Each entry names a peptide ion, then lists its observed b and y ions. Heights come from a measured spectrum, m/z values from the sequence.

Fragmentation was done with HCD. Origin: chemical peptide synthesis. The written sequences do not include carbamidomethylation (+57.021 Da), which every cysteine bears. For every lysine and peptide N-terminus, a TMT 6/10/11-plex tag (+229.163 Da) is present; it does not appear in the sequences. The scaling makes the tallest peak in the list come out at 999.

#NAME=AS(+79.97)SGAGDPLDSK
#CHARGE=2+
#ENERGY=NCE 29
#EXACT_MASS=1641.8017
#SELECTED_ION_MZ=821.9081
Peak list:
301.2073 140 b1; 376.2757 110 y1
463.3078 649 y2; 468.2057 60 b2
555.2377 20 b3; 578.3347 90 y3
612.2592 30 b4; 683.2963 50 b5
691.4188 10 y4; 788.4716 999 y5
855.3447 350 b7; 903.4985 20 y6
960.5200 60 y7; 1031.5570 20 y8
1088.5785 40 y9; 1175.6106 80 y10
1180.5084 60 b10

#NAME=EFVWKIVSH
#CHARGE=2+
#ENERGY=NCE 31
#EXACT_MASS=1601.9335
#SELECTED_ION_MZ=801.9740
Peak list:
156.0768 131 y1; 243.1088 151 y2
342.1772 61 y3; 359.2128 141 b1
455.2613 40 y4; 506.2812 101 b2
549.3371 232 y7^2; 574.8470 192 b5^2
605.3496 182 b3; 622.8713 20 y8^2
631.3891 434 b6^2; 680.9233 999 b7^2
724.4393 757 b8^2; 791.4290 71 b4
812.5192 81 y5; 998.5984 172 y6
1097.6669 101 y7; 1148.6869 81 b5
1244.7354 101 y8; 1261.7709 91 b6
1360.8394 111 b7

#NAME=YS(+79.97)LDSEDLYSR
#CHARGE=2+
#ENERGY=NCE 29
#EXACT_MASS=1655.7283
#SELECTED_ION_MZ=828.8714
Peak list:
175.1190 280 y1; 262.1510 60 y2
393.2336 330 b1; 425.2143 50 y3
538.2984 999 y4; 560.2319 90 b2
653.3253 140 y5; 782.3679 70 y6
788.3429 160 b4; 869.4000 619 y7
875.3749 50 b5; 984.4269 140 y8
1097.5110 290 y9; 1119.4445 220 b7
1232.5286 50 b8

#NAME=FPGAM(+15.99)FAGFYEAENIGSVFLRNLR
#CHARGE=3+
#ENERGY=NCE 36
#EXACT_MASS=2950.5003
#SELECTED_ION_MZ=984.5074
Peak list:
175.1190 290 y1; 288.2030 64 y2
377.2386 999 b1; 402.2459 32 y3
502.8036 32 y8^2; 531.3129 129 b3
587.8564 64 y10^2; 602.3500 129 b4
644.8779 193 y11^2; 744.9177 226 y13^2
749.3854 129 b5; 809.4390 32 y14^2
890.9706 64 y15^2; 896.4538 32 b6
964.5049 32 y16^2; 967.4909 64 b7
993.0156 193 y17^2; 1024.5123 97 b8
1028.5342 161 y18^2; 1061.6215 97 y9
1102.0684 161 y19^2; 1171.5808 97 b9
1174.7054 32 y10; 1239.6154 32 y22^2
1288.1417 97 y23^2; 1334.6440 32 b10
1488.8281 32 y13

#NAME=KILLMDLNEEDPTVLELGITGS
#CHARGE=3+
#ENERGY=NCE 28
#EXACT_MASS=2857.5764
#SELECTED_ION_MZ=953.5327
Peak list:
264.1190 151 y3; 434.2245 57 y5
547.3086 75 y6; 586.8775 75 b6^2
700.4410 75 b8^2; 764.9623 151 b9^2
829.4836 207 b10^2; 886.9971 999 b11^2
888.5037 151 y9; 935.5234 57 b12^2
986.0473 264 b13^2; 1035.5815 377 b14^2
1092.1235 132 b15^2; 1156.6448 283 b16^2
1213.1869 38 b17^2; 1241.6976 94 b18^2

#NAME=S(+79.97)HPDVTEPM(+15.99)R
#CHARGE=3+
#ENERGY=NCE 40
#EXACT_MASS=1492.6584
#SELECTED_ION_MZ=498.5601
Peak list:
175.1190 320 y1; 210.1072 20 y3^2
267.6174 150 b2^2; 316.1438 60 b3^2
373.6572 999 b4^2; 397.1686 220 b1
419.2071 310 y3; 423.1914 70 b5^2
473.7153 30 b6^2; 480.7264 60 y8^2
534.2275 100 b2; 538.2366 20 b7^2
548.2497 110 y4; 549.2559 30 y9^2
649.2974 230 y5; 746.3072 40 b4
748.3658 90 y6; 845.3756 30 b5
863.3928 130 y7; 960.4455 20 y8

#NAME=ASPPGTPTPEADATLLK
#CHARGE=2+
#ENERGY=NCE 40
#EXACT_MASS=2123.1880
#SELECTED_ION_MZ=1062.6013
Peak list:
301.2073 939 b1; 376.2757 979 y1
388.2393 999 b2; 485.2921 100 b3
489.3598 460 y2; 602.4438 240 y3
639.3663 160 b5; 703.4915 250 y4
740.4140 330 b6; 774.5287 440 y5
868.9852 120 y15^2; 889.5556 120 y6
938.5145 150 b8; 960.5927 160 y7
1186.6881 440 y9; 1287.7357 70 y10
1384.7885 230 y11; 1639.9104 70 y14

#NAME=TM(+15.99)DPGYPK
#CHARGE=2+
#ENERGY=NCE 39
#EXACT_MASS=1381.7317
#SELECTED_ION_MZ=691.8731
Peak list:
331.2179 168 b1; 376.2757 79 y1
395.7367 11 y5^2; 473.3285 999 y2
478.2533 34 b2; 593.2802 326 b3
636.3918 67 y3; 693.4133 56 y4
747.3544 11 b5; 790.4661 909 y5
905.4930 22 y6; 910.4178 45 b6

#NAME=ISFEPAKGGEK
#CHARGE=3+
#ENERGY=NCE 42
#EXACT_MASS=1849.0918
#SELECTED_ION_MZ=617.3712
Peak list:
343.2543 799 b1; 376.2757 529 y1
430.2863 609 b2; 488.8132 140 y5^2
505.3183 90 y2; 524.3318 70 y6^2
562.3398 190 y3; 572.8582 999 y7^2
577.3547 370 b3; 616.3762 80 b7^2
619.3613 709 y4; 637.3795 130 y8^2
673.3976 30 b9^2; 706.3973 709 b4
710.9136 110 y9^2; 737.9189 50 b10^2
754.4297 340 y10^2; 803.4501 90 b5
874.4872 80 b6; 976.6191 40 y5
1047.6562 50 y6; 1144.7090 190 y7
1273.7516 30 y8; 1420.8201 20 y9
1507.8521 20 y10

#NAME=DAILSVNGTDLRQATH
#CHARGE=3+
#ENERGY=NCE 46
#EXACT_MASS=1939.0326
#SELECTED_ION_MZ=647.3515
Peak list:
156.0768 879 y1; 257.1244 110 y2
328.1616 20 y3; 345.1971 390 b1
363.2063 50 y6^2; 416.2343 799 b2
456.2201 30 y4; 529.3184 999 b3
612.3212 20 y5; 642.4024 380 b4
725.4053 150 y6; 729.4344 280 b5
742.9172 30 b12^2; 840.4323 30 y7
941.4799 20 y8; 998.5014 60 y9
1112.5443 50 y10; 1215.6418 20 b10

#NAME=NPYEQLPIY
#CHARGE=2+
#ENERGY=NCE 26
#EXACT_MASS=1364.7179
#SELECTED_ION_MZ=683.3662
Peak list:
182.0812 10 y1; 295.1652 20 y2
344.2131 40 b1; 392.2180 340 y3
505.3021 30 y4; 604.3292 50 b3
733.3718 80 b4; 861.4304 500 b5
974.5145 999 b6; 1184.6512 30 b8

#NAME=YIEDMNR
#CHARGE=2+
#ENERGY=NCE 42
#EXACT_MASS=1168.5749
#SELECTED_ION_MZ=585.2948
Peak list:
175.1190 929 y1; 289.1619 100 y2
393.2336 539 b1; 420.2024 999 y3
506.3176 240 b2; 535.2293 170 y4
635.3602 170 b3; 664.2719 60 y5
750.3871 629 b4; 777.3560 90 y6
881.4276 40 b5

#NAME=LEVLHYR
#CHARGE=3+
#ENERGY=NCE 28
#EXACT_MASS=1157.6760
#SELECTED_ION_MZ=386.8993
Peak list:
175.1190 140 y1; 238.1242 539 y3^2
294.6663 150 y4^2; 338.1823 509 y2
343.2543 180 b1; 344.2005 30 y5^2
411.2578 30 b5^2; 472.2969 989 b2
475.2412 999 y3; 571.3653 819 b3
588.3253 250 y4; 684.4493 250 b4
687.3937 30 y5; 816.4363 30 y6